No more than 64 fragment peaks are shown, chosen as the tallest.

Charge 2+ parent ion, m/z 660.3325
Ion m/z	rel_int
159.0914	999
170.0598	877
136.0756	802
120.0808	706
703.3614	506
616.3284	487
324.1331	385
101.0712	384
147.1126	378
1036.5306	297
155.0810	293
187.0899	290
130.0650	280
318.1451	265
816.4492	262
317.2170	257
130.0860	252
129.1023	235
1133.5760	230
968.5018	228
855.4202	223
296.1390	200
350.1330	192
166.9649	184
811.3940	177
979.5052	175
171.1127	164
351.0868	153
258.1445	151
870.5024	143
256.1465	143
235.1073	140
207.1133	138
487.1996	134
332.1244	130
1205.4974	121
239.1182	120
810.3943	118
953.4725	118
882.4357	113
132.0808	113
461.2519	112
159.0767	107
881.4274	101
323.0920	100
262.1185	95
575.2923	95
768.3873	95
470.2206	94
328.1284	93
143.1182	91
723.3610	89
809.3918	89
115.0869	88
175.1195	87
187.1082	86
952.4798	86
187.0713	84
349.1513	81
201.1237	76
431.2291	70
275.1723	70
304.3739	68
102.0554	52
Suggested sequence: WPGYLSPSDGIK, 0.99
Mods: none | Elemental formula: C62H90N14O18 | Calculated mass: 1318.6558 Da | Precursor error: -4.0 ppm | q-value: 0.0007 | Neutral mass: 1318.650 Da | Stretches of unproven order: P7-D9, G10-I11
Ions assigned: y1-H2O = 129.10, y1-NH3 = 130.09, imm Y = 136.08, y1 = 147.11, imm W = 159.09, a2 = 256.15, y3 = 317.22, internal-PGY = 318.15, internal-PGYL = 431.23, internal-PSDGI = 470.22, y6 = 616.33, y7 = 703.36, y8 = 816.45, y9 = 979.51, y10 = 1036.53, y11 = 1133.58

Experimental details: The biological source of the sample is Prorocentrum donghaiense. Sample conditions: material: cells (field phytoplankton); setting: coastal sea, dinoflagellate bloom area; extract: tryptic peptides, high-pH reversed-phase fraction. Digest: trypsin. Data were collected with HCD fragmentation on Q Exactive HF.